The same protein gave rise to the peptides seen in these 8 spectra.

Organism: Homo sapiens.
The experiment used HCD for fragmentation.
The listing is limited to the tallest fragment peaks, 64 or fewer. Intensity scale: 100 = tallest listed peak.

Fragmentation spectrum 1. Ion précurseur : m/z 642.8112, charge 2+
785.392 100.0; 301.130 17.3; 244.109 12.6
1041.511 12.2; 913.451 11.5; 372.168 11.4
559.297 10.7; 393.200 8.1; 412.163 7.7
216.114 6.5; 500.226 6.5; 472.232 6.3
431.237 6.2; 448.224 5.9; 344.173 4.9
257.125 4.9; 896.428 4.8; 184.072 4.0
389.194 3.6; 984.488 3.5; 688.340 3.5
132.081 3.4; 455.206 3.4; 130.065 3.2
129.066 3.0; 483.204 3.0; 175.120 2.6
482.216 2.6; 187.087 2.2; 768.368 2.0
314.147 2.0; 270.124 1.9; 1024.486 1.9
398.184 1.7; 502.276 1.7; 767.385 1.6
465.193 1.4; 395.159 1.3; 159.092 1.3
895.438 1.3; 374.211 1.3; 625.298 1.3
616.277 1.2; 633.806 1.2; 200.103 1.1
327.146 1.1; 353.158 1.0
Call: GWGAQPEGAGAQR - near certain
Labelled peaks:
785.392 100.0 = y8; 301.130 17.3 = b3; 244.109 12.6 = b2
1041.511 12.2 = y11; 913.451 11.5 = y9; 372.168 11.4 = b4
559.297 10.7 = y6; 393.200 8.1 = y8^2+; 412.163 7.7 = n/a
216.114 6.5 = a2; 500.226 6.5 = b5; 472.232 6.3 = a5
431.237 6.2 = y4; 448.224 5.9 = y9-H2O^2+; 344.173 4.9 = a4
257.125 4.9 = GAQ internal; 896.428 4.8 = y9-NH3; 184.072 4.0 = n/a
389.194 3.6 = n/a; 984.488 3.5 = y10; 688.340 3.5 = y7
132.081 3.4 = n/a; 455.206 3.4 = n/a; 130.065 3.2 = n/a
129.066 3.0 = GA internal; 483.204 3.0 = b5-NH3; 175.120 2.6 = y1
482.216 2.6 = b5-H2O; 187.087 2.2 = n/a; 768.368 2.0 = y8-NH3
314.147 2.0 = n/a; 270.124 1.9 = n/a; 1024.486 1.9 = y11-NH3
398.184 1.7 = n/a; 502.276 1.7 = y5; 767.385 1.6 = y8-H2O
465.193 1.4 = n/a; 395.159 1.3 = n/a; 159.092 1.3 = W immonium
895.438 1.3 = y9-H2O; 374.211 1.3 = y3; 625.298 1.3 = n/a
616.277 1.2 = n/a; 633.806 1.2 = precursor-H2O^2+; 200.103 1.1 = AQ internal
327.146 1.1 = n/a; 353.158 1.0 = n/a

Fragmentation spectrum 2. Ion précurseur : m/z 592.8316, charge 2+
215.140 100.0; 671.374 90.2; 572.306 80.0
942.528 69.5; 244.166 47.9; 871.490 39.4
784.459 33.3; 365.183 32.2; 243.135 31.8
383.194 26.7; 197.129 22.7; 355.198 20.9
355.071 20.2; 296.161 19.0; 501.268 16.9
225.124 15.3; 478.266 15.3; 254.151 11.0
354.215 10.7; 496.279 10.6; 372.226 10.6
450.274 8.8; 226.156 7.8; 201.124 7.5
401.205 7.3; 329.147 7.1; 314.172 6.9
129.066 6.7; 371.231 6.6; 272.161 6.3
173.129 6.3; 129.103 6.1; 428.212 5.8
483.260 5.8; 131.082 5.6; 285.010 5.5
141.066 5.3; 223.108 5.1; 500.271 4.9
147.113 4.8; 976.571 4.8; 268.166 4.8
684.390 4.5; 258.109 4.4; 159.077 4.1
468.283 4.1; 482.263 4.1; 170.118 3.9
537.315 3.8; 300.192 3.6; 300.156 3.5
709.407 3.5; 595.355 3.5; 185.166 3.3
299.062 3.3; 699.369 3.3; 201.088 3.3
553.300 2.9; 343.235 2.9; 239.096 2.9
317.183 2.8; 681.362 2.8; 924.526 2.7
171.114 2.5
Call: EIASLVAEQPK - near certain
Labelled peaks:
215.140 100.0 = a2; 671.374 90.2 = y6; 572.306 80.0 = y5
942.528 69.5 = y9; 244.166 47.9 = y2; 871.490 39.4 = y8
784.459 33.3 = y7; 365.183 32.2 = n/a; 243.135 31.8 = b2
383.194 26.7 = b4-H2O; 197.129 22.7 = n/a; 355.198 20.9 = y3-NH3
355.071 20.2 = n/a; 296.161 19.0 = b3-H2O; 501.268 16.9 = y4
225.124 15.3 = b2-H2O; 478.266 15.3 = n/a; 254.151 11.0 = IAS-H2O internal
354.215 10.7 = y3-H2O; 496.279 10.6 = b5-H2O; 372.226 10.6 = y3
450.274 8.8 = n/a; 226.156 7.8 = y2-H2O; 201.124 7.5 = SL internal
401.205 7.3 = b4; 329.147 7.1 = AEQ internal; 314.172 6.9 = b3
129.066 6.7 = n/a; 371.231 6.6 = ASLV internal; 272.161 6.3 = IAS internal
173.129 6.3 = SL-CO internal; 129.103 6.1 = y1-H2O; 428.212 5.8 = VAEQ internal
483.260 5.8 = y4-H2O; 131.082 5.6 = AS-CO internal; 285.010 5.5 = n/a
141.066 5.3 = AS-H2O internal; 223.108 5.1 = n/a; 500.271 4.9 = n/a
147.113 4.8 = y1; 976.571 4.8 = n/a; 268.166 4.8 = n/a
684.390 4.5 = b7; 258.109 4.4 = EQ internal; 159.077 4.1 = AS internal
468.283 4.1 = n/a; 482.263 4.1 = n/a; 170.118 3.9 = n/a
537.315 3.8 = n/a; 300.192 3.6 = SLV internal; 300.156 3.5 = VAE internal
709.407 3.5 = n/a; 595.355 3.5 = n/a; 185.166 3.3 = n/a
299.062 3.3 = n/a; 699.369 3.3 = n/a; 201.088 3.3 = AE internal
553.300 2.9 = n/a; 343.235 2.9 = n/a; 239.096 2.9 = n/a
317.183 2.8 = n/a; 681.362 2.8 = n/a; 924.526 2.7 = n/a
171.114 2.5 = VA internal

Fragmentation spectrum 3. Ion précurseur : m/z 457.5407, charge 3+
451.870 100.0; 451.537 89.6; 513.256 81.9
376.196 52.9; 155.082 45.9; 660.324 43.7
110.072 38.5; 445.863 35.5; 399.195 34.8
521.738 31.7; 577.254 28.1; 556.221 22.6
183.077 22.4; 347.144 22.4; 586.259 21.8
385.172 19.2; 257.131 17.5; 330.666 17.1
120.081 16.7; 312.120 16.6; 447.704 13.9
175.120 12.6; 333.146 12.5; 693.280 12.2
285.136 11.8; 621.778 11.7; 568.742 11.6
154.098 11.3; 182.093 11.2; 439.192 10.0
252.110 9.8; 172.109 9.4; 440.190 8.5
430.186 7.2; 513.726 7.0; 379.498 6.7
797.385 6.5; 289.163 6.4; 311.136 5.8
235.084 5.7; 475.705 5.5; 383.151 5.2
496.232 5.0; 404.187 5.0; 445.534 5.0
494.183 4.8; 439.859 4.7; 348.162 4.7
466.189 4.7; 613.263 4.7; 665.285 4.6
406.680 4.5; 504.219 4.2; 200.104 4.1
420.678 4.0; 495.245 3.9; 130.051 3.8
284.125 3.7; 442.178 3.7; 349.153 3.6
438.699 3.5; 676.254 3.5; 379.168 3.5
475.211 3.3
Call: QAEMNHFHSNR - near certain
Labelled peaks:
451.870 100.0 = precursor-NH3^3+; 451.537 89.6 = precursor-H2O^3+; 513.256 81.9 = y4
376.196 52.9 = y3; 155.082 45.9 = n/a; 660.324 43.7 = y5
110.072 38.5 = H immonium; 445.863 35.5 = n/a; 399.195 34.8 = y6^2+
521.738 31.7 = y8^2+; 577.254 28.1 = y9-H2O^2+; 556.221 22.6 = b5-H2O
183.077 22.4 = b2-NH3; 347.144 22.4 = b6-H2O^2+; 586.259 21.8 = y9^2+
385.172 19.2 = n/a; 257.131 17.5 = y4^2+; 330.666 17.1 = y5^2+
120.081 16.7 = F immonium; 312.120 16.6 = b3-NH3; 447.704 13.9 = y7-NH3^2+
175.120 12.6 = y1; 333.146 12.5 = n/a; 693.280 12.2 = b6-H2O
285.136 11.8 = HF internal; 621.778 11.7 = y10^2+; 568.742 11.6 = n/a
154.098 11.3 = n/a; 182.093 11.2 = b2-H2O; 439.192 10.0 = n/a
252.110 9.8 = NH internal; 172.109 9.4 = a2; 440.190 8.5 = n/a
430.186 7.2 = n/a; 513.726 7.0 = n/a; 379.498 6.7 = n/a
797.385 6.5 = y6; 289.163 6.4 = y2; 311.136 5.8 = b3-H2O
235.084 5.7 = n/a; 475.705 5.5 = n/a; 383.151 5.2 = MNH internal
496.232 5.0 = y4-NH3; 404.187 5.0 = n/a; 445.534 5.0 = n/a
494.183 4.8 = n/a; 439.859 4.7 = n/a; 348.162 4.7 = y8^3+
466.189 4.7 = n/a; 613.263 4.7 = y10-NH3^2+; 665.285 4.6 = n/a
406.680 4.5 = n/a; 504.219 4.2 = n/a; 200.104 4.1 = b2
420.678 4.0 = b7-H2O^2+; 495.245 3.9 = y4-H2O; 130.051 3.8 = n/a
284.125 3.7 = n/a; 442.178 3.7 = b4-H2O; 349.153 3.6 = n/a
438.699 3.5 = n/a; 676.254 3.5 = n/a; 379.168 3.5 = n/a
475.211 3.3 = n/a

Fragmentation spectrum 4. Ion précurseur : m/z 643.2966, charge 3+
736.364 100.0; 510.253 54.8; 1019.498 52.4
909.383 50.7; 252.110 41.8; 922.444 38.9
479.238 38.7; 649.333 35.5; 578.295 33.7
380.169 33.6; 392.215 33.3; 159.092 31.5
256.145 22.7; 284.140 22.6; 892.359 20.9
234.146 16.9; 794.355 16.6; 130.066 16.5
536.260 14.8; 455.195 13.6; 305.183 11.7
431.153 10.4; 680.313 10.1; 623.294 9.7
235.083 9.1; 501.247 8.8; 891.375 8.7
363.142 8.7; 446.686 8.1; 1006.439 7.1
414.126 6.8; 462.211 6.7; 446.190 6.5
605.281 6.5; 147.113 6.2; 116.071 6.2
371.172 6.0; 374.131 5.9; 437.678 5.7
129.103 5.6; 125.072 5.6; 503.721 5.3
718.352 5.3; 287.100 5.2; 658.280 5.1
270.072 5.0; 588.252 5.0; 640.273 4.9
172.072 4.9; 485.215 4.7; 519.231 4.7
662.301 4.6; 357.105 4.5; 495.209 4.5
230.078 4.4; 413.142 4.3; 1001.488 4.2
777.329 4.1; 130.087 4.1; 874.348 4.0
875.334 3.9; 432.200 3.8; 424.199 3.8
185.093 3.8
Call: NHQVGSGNDPWSAWSASK - near certain
Labelled peaks:
736.364 100.0 = y7; 510.253 54.8 = y9^2+; 1019.498 52.4 = y9
909.383 50.7 = b9; 252.110 41.8 = b2; 922.444 38.9 = y8
479.238 38.7 = b4; 649.333 35.5 = y6; 578.295 33.7 = y5
380.169 33.6 = b3; 392.215 33.3 = y4; 159.092 31.5 = W immonium
256.145 22.7 = PW-CO internal; 284.140 22.6 = PW internal; 892.359 20.9 = b9-NH3
234.146 16.9 = y2; 794.355 16.6 = b8; 130.066 16.5 = n/a
536.260 14.8 = b5; 455.195 13.6 = b9^2+; 305.183 11.7 = y3
431.153 10.4 = n/a; 680.313 10.1 = b7; 623.294 9.7 = b6
235.083 9.1 = b2-NH3; 501.247 8.8 = y9-H2O^2+; 891.375 8.7 = n/a
363.142 8.7 = b3-NH3; 446.686 8.1 = b9-NH3^2+; 1006.439 7.1 = b10
414.126 6.8 = n/a; 462.211 6.7 = b4-NH3; 446.190 6.5 = b9-H2O^2+
605.281 6.5 = b6-H2O; 147.113 6.2 = y1; 116.071 6.2 = n/a
371.172 6.0 = PWS internal; 374.131 5.9 = SGND internal; 437.678 5.7 = n/a
129.103 5.6 = y1-H2O; 125.072 5.6 = n/a; 503.721 5.3 = b10^2+
718.352 5.3 = y7-H2O; 287.100 5.2 = GND internal; 658.280 5.1 = n/a
270.072 5.0 = n/a; 588.252 5.0 = b11-NH3^2+; 640.273 4.9 = b12^2+
172.072 4.9 = GN internal; 485.215 4.7 = n/a; 519.231 4.7 = b5-NH3
662.301 4.6 = b7-H2O; 357.105 4.5 = n/a; 495.209 4.5 = b10-NH3^2+
230.078 4.4 = ND internal; 413.142 4.3 = n/a; 1001.488 4.2 = y9-H2O
777.329 4.1 = b8-NH3; 130.087 4.1 = y1-NH3; 874.348 4.0 = n/a
875.334 3.9 = n/a; 432.200 3.8 = n/a; 424.199 3.8 = n/a
185.093 3.8 = n/a

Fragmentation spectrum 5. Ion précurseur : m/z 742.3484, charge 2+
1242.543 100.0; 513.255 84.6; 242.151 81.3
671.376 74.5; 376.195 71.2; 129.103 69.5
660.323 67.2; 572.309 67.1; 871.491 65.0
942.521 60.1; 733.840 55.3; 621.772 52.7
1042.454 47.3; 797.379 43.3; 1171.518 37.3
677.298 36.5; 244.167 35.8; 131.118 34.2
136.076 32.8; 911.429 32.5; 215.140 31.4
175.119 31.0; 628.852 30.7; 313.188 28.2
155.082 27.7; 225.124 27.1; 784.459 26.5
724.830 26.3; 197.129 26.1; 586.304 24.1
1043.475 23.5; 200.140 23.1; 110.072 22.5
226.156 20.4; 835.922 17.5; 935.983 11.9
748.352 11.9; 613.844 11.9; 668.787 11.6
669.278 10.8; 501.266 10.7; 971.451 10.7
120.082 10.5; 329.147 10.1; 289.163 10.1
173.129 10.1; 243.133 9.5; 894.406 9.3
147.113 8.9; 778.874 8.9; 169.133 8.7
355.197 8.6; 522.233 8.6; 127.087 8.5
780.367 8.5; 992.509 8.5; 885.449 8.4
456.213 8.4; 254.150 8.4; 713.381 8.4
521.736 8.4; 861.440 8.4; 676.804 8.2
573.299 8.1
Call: LQAEMNHFHSNR - near certain
Labelled peaks:
1242.543 100.0 = y10; 513.255 84.6 = y4; 242.151 81.3 = b2
671.376 74.5 = n/a; 376.195 71.2 = y3; 129.103 69.5 = n/a
660.323 67.2 = y5; 572.309 67.1 = n/a; 871.491 65.0 = n/a
942.521 60.1 = n/a; 733.840 55.3 = precursor-NH3^2+; 621.772 52.7 = y10^2+
1042.454 47.3 = y8; 797.379 43.3 = y6; 1171.518 37.3 = y9
677.298 36.5 = y11-NH3^2+; 244.167 35.8 = n/a; 131.118 34.2 = n/a
136.076 32.8 = n/a; 911.429 32.5 = y7; 215.140 31.4 = n/a
175.119 31.0 = y1; 628.852 30.7 = n/a; 313.188 28.2 = b3
155.082 27.7 = n/a; 225.124 27.1 = b2-NH3; 784.459 26.5 = n/a
724.830 26.3 = n/a; 197.129 26.1 = n/a; 586.304 24.1 = n/a
1043.475 23.5 = n/a; 200.140 23.1 = n/a; 110.072 22.5 = H immonium
226.156 20.4 = n/a; 835.922 17.5 = n/a; 935.983 11.9 = n/a
748.352 11.9 = n/a; 613.844 11.9 = n/a; 668.787 11.6 = n/a
669.278 10.8 = n/a; 501.266 10.7 = n/a; 971.451 10.7 = b8
120.082 10.5 = F immonium; 329.147 10.1 = QAE internal; 289.163 10.1 = y2
173.129 10.1 = n/a; 243.133 9.5 = n/a; 894.406 9.3 = y7-NH3
147.113 8.9 = n/a; 778.874 8.9 = n/a; 169.133 8.7 = n/a
355.197 8.6 = n/a; 522.233 8.6 = y8^2+ isotope; 127.087 8.5 = n/a
780.367 8.5 = y6-NH3; 992.509 8.5 = n/a; 885.449 8.4 = n/a
456.213 8.4 = y7^2+; 254.150 8.4 = n/a; 713.381 8.4 = n/a
521.736 8.4 = y8^2+; 861.440 8.4 = n/a; 676.804 8.2 = y11-H2O^2+
573.299 8.1 = n/a

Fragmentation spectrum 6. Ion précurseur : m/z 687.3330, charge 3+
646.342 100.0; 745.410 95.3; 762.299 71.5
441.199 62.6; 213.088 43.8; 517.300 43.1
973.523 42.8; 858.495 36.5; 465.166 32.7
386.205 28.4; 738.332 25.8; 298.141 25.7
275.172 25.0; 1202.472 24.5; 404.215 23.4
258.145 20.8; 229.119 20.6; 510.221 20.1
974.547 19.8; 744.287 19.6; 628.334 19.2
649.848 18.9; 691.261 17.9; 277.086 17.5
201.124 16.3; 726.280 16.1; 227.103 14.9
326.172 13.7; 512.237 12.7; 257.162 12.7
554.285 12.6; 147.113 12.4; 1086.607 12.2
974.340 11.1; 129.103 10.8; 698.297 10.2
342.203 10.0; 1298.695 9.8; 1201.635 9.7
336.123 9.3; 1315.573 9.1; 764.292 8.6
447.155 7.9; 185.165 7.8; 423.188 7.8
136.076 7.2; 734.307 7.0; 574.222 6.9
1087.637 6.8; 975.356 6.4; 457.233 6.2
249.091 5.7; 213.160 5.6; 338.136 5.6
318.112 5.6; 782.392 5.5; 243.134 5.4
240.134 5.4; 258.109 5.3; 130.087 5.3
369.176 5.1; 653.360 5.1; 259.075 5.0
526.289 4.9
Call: STM[Oxidation]EPEAPDLDLVEIEQK - near certain
Labelled peaks:
646.342 100.0 = y5; 745.410 95.3 = y6; 762.299 71.5 = b7
441.199 62.6 = PDLD internal; 213.088 43.8 = PD internal; 517.300 43.1 = y4
973.523 42.8 = y8; 858.495 36.5 = y7; 465.166 32.7 = b4
386.205 28.4 = y3-H2O; 738.332 25.8 = n/a; 298.141 25.7 = PEA internal
275.172 25.0 = y2; 1202.472 24.5 = n/a; 404.215 23.4 = y3
258.145 20.8 = y2-NH3; 229.119 20.6 = DL internal; 510.221 20.1 = PEAPD internal
974.547 19.8 = n/a; 744.287 19.6 = b7-H2O; 628.334 19.2 = y5-H2O
649.848 18.9 = y11^2+; 691.261 17.9 = b6; 277.086 17.5 = M[Oxidation]E internal
201.124 16.3 = DL-CO internal; 726.280 16.1 = n/a; 227.103 14.9 = EP internal
326.172 13.7 = PDL internal; 512.237 12.7 = n/a; 257.162 12.7 = y2-H2O
554.285 12.6 = PDLDL internal; 147.113 12.4 = y1; 1086.607 12.2 = y9
974.340 11.1 = n/a; 129.103 10.8 = y1-H2O; 698.297 10.2 = b7-CH4SO
342.203 10.0 = LDL internal; 1298.695 9.8 = y11; 1201.635 9.7 = y10
336.123 9.3 = b3; 1315.573 9.1 = b12; 764.292 8.6 = n/a
447.155 7.9 = b4-H2O; 185.165 7.8 = LV-CO internal; 423.188 7.8 = n/a
136.076 7.2 = n/a; 734.307 7.0 = a7; 574.222 6.9 = n/a
1087.637 6.8 = n/a; 975.356 6.4 = n/a; 457.233 6.2 = DLDL internal
249.091 5.7 = TM[Oxidation] internal; 213.160 5.6 = LV internal; 338.136 5.6 = n/a
318.112 5.6 = b3-H2O; 782.392 5.5 = n/a; 243.134 5.4 = EI internal
240.134 5.4 = n/a; 258.109 5.3 = EQ internal; 130.087 5.3 = y1-NH3
369.176 5.1 = n/a; 653.360 5.1 = n/a; 259.075 5.0 = M[Oxidation]E-H2O internal
526.289 4.9 = n/a

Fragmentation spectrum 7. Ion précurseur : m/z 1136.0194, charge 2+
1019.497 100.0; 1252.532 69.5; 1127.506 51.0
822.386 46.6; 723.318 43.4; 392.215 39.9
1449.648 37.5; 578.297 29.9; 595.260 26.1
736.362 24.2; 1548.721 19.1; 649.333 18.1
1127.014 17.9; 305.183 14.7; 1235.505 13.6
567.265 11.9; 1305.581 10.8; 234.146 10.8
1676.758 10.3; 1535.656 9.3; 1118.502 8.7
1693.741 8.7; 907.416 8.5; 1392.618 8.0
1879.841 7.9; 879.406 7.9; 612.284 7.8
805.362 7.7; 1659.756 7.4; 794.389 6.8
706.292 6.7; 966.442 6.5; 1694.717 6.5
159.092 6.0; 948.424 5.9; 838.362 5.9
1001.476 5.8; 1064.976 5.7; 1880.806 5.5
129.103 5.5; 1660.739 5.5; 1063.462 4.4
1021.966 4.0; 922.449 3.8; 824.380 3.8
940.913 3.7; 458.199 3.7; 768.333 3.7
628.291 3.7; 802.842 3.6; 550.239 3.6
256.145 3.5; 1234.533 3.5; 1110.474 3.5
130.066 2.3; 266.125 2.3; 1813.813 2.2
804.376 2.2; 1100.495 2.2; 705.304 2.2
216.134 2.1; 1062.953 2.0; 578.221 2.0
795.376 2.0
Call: AASNNHQVGSGNDPWSAWSASK - near certain
Labelled peaks:
1019.497 100.0 = y9; 1252.532 69.5 = b13; 1127.506 51.0 = precursor-NH3^2+
822.386 46.6 = b8; 723.318 43.4 = b7; 392.215 39.9 = y4
1449.648 37.5 = y14; 578.297 29.9 = y5; 595.260 26.1 = b6
736.362 24.2 = y7; 1548.721 19.1 = y15; 649.333 18.1 = y6
1127.014 17.9 = precursor-H2O^2+; 305.183 14.7 = y3; 1235.505 13.6 = b13-NH3
567.265 11.9 = a6; 1305.581 10.8 = y12; 234.146 10.8 = y2
1676.758 10.3 = y16; 1535.656 9.3 = b15; 1118.502 8.7 = n/a
1693.741 8.7 = b17; 907.416 8.5 = y17^2+; 1392.618 8.0 = y13
1879.841 7.9 = b18; 879.406 7.9 = b9; 612.284 7.8 = n/a
805.362 7.7 = b8-NH3; 1659.756 7.4 = y16-NH3; 794.389 6.8 = a8
706.292 6.7 = b7-NH3; 966.442 6.5 = b10; 1694.717 6.5 = n/a
159.092 6.0 = W immonium; 948.424 5.9 = b10-H2O; 838.362 5.9 = b17-H2O^2+
1001.476 5.8 = y9-H2O; 1064.976 5.7 = y20^2+; 1880.806 5.5 = n/a
129.103 5.5 = y1-H2O; 1660.739 5.5 = n/a; 1063.462 4.4 = b21^2+ isotope
1021.966 4.0 = n/a; 922.449 3.8 = y8; 824.380 3.8 = n/a
940.913 3.7 = n/a; 458.199 3.7 = b5; 768.333 3.7 = b15^2+
628.291 3.7 = PWSAW internal; 802.842 3.6 = b16-H2O^2+; 550.239 3.6 = n/a
256.145 3.5 = n/a; 1234.533 3.5 = b13-H2O; 1110.474 3.5 = n/a
130.066 2.3 = n/a; 266.125 2.3 = HQ internal; 1813.813 2.2 = y17
804.376 2.2 = b8-H2O; 1100.495 2.2 = y21^2+; 705.304 2.2 = b7-H2O
216.134 2.1 = y2-H2O; 1062.953 2.0 = b21^2+; 578.221 2.0 = n/a
795.376 2.0 = n/a

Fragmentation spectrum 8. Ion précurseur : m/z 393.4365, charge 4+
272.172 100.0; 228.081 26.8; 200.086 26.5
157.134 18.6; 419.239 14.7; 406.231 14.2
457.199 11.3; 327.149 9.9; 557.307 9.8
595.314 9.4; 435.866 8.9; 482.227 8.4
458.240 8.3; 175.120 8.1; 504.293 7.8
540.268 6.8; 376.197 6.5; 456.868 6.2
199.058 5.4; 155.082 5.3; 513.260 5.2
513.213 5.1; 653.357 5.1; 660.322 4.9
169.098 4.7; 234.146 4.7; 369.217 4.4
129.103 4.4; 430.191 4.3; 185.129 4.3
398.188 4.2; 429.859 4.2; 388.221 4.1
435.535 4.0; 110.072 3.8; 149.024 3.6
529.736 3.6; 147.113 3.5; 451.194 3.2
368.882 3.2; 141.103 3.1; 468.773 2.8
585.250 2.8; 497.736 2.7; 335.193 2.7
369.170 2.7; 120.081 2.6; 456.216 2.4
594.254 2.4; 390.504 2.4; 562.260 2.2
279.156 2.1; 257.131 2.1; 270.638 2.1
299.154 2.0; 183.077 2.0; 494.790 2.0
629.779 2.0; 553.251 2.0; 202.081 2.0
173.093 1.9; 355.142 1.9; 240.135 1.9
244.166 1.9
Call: ALQAEM[Oxidation]NHFHSNR - near certain
Labelled peaks:
272.172 100.0 = n/a; 228.081 26.8 = n/a; 200.086 26.5 = n/a
157.134 18.6 = a2; 419.239 14.7 = n/a; 406.231 14.2 = n/a
457.199 11.3 = n/a; 327.149 9.9 = n/a; 557.307 9.8 = n/a
595.314 9.4 = n/a; 435.866 8.9 = n/a; 482.227 8.4 = n/a
458.240 8.3 = n/a; 175.120 8.1 = y1; 504.293 7.8 = n/a
540.268 6.8 = n/a; 376.197 6.5 = y3; 456.868 6.2 = n/a
199.058 5.4 = n/a; 155.082 5.3 = n/a; 513.260 5.2 = b5
513.213 5.1 = n/a; 653.357 5.1 = n/a; 660.322 4.9 = y5
169.098 4.7 = n/a; 234.146 4.7 = n/a; 369.217 4.4 = n/a
129.103 4.4 = n/a; 430.191 4.3 = n/a; 185.129 4.3 = b2
398.188 4.2 = n/a; 429.859 4.2 = n/a; 388.221 4.1 = n/a
435.535 4.0 = n/a; 110.072 3.8 = H immonium; 149.024 3.6 = n/a
529.736 3.6 = b9^2+; 147.113 3.5 = n/a; 451.194 3.2 = n/a
368.882 3.2 = n/a; 141.103 3.1 = n/a; 468.773 2.8 = n/a
585.250 2.8 = y9-H2O^2+; 497.736 2.7 = n/a; 335.193 2.7 = n/a
369.170 2.7 = n/a; 120.081 2.6 = F immonium; 456.216 2.4 = y7^2+
594.254 2.4 = y9^2+; 390.504 2.4 = n/a; 562.260 2.2 = y9-CH4SO^2+
279.156 2.1 = n/a; 257.131 2.1 = y4^2+; 270.638 2.1 = n/a
299.154 2.0 = n/a; 183.077 2.0 = n/a; 494.790 2.0 = n/a
629.779 2.0 = y10^2+; 553.251 2.0 = n/a; 202.081 2.0 = n/a
173.093 1.9 = n/a; 355.142 1.9 = n/a; 240.135 1.9 = n/a
244.166 1.9 = n/a

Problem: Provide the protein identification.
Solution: Sorting nexin-9 (SNX9, Q9Y5X1).

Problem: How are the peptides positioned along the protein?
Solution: AASNNHQVGSGNDPWSAWSASK (94-115), NHQVGSGNDPWSAWSASK (98-115), GWGAQPEGAGAQR (124-136), STMEPEAPDLDLVEIEQK (381-398), EIASLVAEQPK (473-483), ALQAEMNHFHSNR (547-559), LQAEMNHFHSNR (548-559), QAEMNHFHSNR (549-559).

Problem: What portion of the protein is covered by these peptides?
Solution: 77 of its 595 residues (13%).